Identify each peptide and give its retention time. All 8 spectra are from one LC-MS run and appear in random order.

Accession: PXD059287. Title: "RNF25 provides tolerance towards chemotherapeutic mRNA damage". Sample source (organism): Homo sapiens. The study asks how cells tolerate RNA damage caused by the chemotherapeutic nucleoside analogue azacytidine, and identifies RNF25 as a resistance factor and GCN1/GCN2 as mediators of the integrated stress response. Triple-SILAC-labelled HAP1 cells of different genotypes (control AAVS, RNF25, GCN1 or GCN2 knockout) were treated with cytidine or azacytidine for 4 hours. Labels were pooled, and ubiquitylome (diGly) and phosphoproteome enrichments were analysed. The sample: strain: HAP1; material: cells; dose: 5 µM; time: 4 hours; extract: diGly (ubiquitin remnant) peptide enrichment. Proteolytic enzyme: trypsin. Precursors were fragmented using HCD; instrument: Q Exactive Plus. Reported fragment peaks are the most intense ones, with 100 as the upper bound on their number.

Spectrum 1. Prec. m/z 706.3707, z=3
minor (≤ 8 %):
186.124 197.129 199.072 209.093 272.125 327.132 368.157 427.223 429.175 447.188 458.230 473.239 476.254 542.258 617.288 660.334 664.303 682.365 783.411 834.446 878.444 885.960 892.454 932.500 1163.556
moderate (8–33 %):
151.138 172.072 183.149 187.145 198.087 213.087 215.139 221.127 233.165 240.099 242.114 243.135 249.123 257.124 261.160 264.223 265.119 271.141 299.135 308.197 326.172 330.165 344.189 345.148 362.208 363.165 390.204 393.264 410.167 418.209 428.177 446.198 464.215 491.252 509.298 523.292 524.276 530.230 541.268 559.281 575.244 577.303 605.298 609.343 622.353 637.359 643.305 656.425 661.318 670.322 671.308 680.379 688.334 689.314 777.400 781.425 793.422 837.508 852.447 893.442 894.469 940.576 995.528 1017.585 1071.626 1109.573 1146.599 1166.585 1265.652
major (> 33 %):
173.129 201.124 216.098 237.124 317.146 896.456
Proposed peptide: TVEPPISQVGNVDTASELEK[+4.0251] [near certain, 99%]
Ion assignments: {"y1+": 151.138, "a2+": 173.129, "b2+": 201.124, "int VGN": 271.141, "int PPI": 308.197, "int VEP": 326.172, "b3+": 330.165, "y3+": 393.264, "b4+": 427.223, "int PPISQ": 523.292, "b5+": 524.276, "y5+": 609.343, "int PPISQV": 622.353, "b6+": 637.359, "y6+": 680.379, "y7+": 781.425, "b8-H2O+": 834.446, "b8+": 852.447, "y8-H2O+": 878.444, "y17-NH3++": 885.960, "y17++": 894.469, "y8+": 896.456, "y9+": 995.528, "y10+": 1109.573, "y11+": 1166.585, "y12+": 1265.652}
tR = 55.3 min

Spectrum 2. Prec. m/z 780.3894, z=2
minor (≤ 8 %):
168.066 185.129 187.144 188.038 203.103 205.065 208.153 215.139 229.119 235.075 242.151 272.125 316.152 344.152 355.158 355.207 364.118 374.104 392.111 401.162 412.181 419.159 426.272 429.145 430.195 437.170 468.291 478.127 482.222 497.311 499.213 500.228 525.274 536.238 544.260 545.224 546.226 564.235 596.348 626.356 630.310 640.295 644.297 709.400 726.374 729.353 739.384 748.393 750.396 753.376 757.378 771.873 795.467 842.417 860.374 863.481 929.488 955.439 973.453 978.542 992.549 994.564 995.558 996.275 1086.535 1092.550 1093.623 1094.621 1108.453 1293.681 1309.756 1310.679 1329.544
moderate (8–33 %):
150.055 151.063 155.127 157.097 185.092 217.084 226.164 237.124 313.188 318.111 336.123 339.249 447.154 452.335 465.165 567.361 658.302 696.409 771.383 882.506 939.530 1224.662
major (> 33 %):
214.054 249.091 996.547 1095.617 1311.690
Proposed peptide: TM[+15.9949]SEVGGSVEDLIAK[+8.0142] [near certain, 99%]
Ion assignments: {"y1+": 155.127, "int VG": 157.097, "b2-CH4SO+": 185.092, "int IA": 185.129, "y2-H2O+": 208.153, "int SE": 217.084, "y2+": 226.164, "int EV": 229.119, "int M[+15.9949]S": 235.075, "b2+": 249.091, "b3-CH4SO+": 272.125, "int SEV": 316.152, "b3-H2O+": 318.111, "b3+": 336.123, "y3+": 339.249, "int M[+15.9949]SE": 364.118, "a4+": 437.170, "b4-H2O+": 447.154, "y4+": 452.335, "b4+": 465.165, "a5+": 536.238, "b5-H2O+": 546.226, "b5+": 564.235, "y5+": 567.361, "y6+": 696.409, "precursor-CH4SO++": 748.393, "precursor-H2O++": 771.383, "precursor-NH3++": 771.873, "y7+": 795.467, "y8+": 882.506, "y9+": 939.530, "y10-H2O+": 978.542, "y10+": 996.547, "y11+": 1095.617, "b11+": 1108.453, "y12+": 1224.662, "y13-H2O+": 1293.681, "y13+": 1311.690}
tR = 53.5 min

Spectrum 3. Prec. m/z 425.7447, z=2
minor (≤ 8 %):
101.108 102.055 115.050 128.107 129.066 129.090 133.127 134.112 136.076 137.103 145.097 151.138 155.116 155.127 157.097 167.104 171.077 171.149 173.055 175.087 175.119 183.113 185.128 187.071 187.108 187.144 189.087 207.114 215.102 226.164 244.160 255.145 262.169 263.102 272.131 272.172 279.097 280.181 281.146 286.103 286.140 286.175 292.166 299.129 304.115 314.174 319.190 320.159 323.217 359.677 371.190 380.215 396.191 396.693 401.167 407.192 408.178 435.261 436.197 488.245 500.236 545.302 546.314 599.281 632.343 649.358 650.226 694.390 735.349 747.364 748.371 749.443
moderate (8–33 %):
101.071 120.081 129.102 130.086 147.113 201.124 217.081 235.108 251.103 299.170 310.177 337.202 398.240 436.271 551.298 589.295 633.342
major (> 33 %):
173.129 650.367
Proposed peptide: TVVDVGEK[+4.0251] [near certain, 99%]
Ion assignments: {"Imm-E": 102.055, "int VG-CO": 129.102, "y1-H2O+": 133.127, "y1-NH3+": 134.112, "y1+": 151.138, "int VG": 157.097, "a2+": 173.129, "b2-H2O+": 183.113, "int GE": 187.071, "int VD-CO": 187.108, "b2+": 201.124, "int VD": 215.102, "y2-H2O+": 262.169, "y2+": 280.181, "int VGE": 286.140, "int VVD": 314.174, "y3-H2O+": 319.190, "y3+": 337.202, "int VDVG": 371.190, "int DVGE": 401.167, "y4+": 436.271, "y5+": 551.298, "y6-NH3+": 633.342, "y6+": 650.367, "y7+": 749.443}
tR = 26.0 min

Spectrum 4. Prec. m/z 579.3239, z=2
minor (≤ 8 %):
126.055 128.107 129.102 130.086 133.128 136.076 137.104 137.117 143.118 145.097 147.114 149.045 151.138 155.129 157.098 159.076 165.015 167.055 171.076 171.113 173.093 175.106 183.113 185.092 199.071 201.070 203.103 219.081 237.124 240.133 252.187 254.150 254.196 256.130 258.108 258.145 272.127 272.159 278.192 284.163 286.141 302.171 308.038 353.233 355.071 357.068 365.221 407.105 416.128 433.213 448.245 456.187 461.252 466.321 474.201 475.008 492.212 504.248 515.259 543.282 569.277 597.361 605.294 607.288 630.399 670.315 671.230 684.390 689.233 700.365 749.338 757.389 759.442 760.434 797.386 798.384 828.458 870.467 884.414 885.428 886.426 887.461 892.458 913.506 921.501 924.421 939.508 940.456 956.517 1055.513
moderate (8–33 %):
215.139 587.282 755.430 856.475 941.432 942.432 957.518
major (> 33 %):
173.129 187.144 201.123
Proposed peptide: TVTTASMITTK[+4.0251] [near certain, 99%]
Ion assignments: {"y1-H2O+": 133.128, "int TA-CO": 145.097, "y1+": 151.138, "int AS": 159.076, "int TA": 173.093, "a2+": 173.129, "int TT-CO": 175.106, "b2-H2O+": 183.113, "int TT-H2O": 185.092, "int IT-CO": 187.144, "int SM-H2O": 201.070, "b2+": 201.123, "int TT": 203.103, "int IT": 215.139, "int SM": 219.081, "y2+": 252.187, "b3-H2O+": 284.163, "b3+": 302.171, "y3+": 353.233, "int SMIT": 433.213, "y4+": 466.321, "b6-H2O+": 543.282, "y5+": 597.361, "y6+": 684.390, "y7+": 755.430, "y8+": 856.475, "y9-H2O+": 939.508, "y9+": 957.518}
tR = 35.6 min

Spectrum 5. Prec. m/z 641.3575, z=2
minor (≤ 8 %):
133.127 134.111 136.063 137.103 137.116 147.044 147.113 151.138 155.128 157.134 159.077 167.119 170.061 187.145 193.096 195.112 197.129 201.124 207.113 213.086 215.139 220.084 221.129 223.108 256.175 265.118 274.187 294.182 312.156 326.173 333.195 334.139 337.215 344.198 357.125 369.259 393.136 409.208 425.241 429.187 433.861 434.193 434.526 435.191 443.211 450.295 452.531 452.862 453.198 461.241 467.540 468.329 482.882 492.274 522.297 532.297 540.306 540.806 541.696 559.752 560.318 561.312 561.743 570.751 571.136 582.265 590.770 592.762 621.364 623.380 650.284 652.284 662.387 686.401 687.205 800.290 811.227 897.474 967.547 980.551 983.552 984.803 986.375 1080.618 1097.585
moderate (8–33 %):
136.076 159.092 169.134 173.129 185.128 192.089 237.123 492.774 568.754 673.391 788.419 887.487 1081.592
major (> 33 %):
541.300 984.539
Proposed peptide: TVPPVDIVFER[+10.0083] [near certain, 99%]
Ion assignments: {"y1-H2O+": 167.119, "int VP-CO": 169.134, "a2+": 173.129, "y1+": 185.128, "int PP": 195.112, "int VP": 197.129, "b2+": 201.124, "int VPP": 294.182, "int PVD": 312.156, "int PPVD": 409.208, "int PVDI": 425.241, "y3+": 461.241, "y8++": 492.774, "y9-H2O++": 532.297, "y9++": 541.300, "int PPVDIV": 621.364, "y5+": 673.391, "y6+": 788.419, "y7+": 887.487, "y8+": 984.539, "y9+": 1081.592, "b10+": 1097.585}
tR = 65.8 min

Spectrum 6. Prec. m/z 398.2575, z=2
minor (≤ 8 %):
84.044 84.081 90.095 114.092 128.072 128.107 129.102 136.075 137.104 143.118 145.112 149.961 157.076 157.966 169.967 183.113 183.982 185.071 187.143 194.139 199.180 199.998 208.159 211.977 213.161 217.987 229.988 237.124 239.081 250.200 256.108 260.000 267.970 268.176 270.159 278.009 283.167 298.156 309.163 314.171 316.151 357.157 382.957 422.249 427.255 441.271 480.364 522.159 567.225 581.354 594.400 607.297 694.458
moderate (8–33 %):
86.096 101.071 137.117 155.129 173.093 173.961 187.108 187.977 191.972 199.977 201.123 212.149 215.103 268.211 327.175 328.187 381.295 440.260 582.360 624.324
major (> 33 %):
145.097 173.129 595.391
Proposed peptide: TVDVLLK[+8.0142] [near certain, 99%]
Ion assignments: {"Imm-L/I": 86.096, "y1-H2O+": 137.117, "y1+": 155.129, "a2+": 173.129, "b2-H2O+": 183.113, "b2+": 201.123, "y2-H2O+": 250.200, "y2+": 268.211, "int VDV": 314.171, "b3+": 316.151, "int DVL": 328.187, "y3+": 381.295, "int VDVL": 427.255, "int DVLL": 441.271, "y4+": 480.364, "y5+": 595.391, "y6+": 694.458}
tR = 43.6 min

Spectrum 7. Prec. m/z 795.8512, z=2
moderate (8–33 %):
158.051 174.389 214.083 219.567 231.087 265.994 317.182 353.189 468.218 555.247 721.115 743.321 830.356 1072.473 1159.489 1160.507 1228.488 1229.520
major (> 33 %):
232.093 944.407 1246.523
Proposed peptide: SSGISSQNSSTSDGDR[+6.0201] [near certain, 99%]
Ion assignments: {"b3-H2O+": 214.083, "b3+": 232.093, "y3+": 353.189, "y4+": 468.218, "y5+": 555.247, "y7+": 743.321, "y8+": 830.356, "y9+": 944.407, "y10+": 1072.473, "y11+": 1159.489, "y12-NH3+": 1229.520, "y12+": 1246.523}
tR = 16.5 min

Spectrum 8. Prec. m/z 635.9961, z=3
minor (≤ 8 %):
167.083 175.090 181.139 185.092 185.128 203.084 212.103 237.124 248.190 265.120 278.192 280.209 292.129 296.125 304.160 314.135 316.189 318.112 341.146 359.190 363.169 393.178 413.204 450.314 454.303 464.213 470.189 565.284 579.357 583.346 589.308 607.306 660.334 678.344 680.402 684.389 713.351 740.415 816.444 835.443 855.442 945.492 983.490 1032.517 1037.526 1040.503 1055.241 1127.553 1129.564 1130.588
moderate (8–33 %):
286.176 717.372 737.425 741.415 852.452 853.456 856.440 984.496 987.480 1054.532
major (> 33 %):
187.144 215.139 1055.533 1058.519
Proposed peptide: TITYQAVPSEVPNEEPK[+4.0251] [near certain, 99%]
Ion assignments: {"int PS-H2O": 167.083, "int PS": 185.092, "a2+": 187.144, "int PN": 212.103, "b2+": 215.139, "int TY-CO": 237.124, "y2+": 248.190, "int TY": 265.120, "int YQ": 292.129, "int PSE-H2O": 296.125, "int PSE": 314.135, "b3+": 316.189, "int PNE": 341.146, "y6++": 359.190, "int YQA": 363.169, "int TYQ": 393.178, "int VPSE": 413.204, "int TYQA": 464.213, "int PNEE": 470.189, "y10++": 565.284, "b5-H2O+": 589.308, "b5+": 607.306, "b6-H2O+": 660.334, "b6+": 678.344, "y6+": 717.372, "y7+": 816.444, "b8-H2O+": 856.440, "y8+": 945.492, "y9+": 1032.517, "y10+": 1129.564}
tR = 47.3 min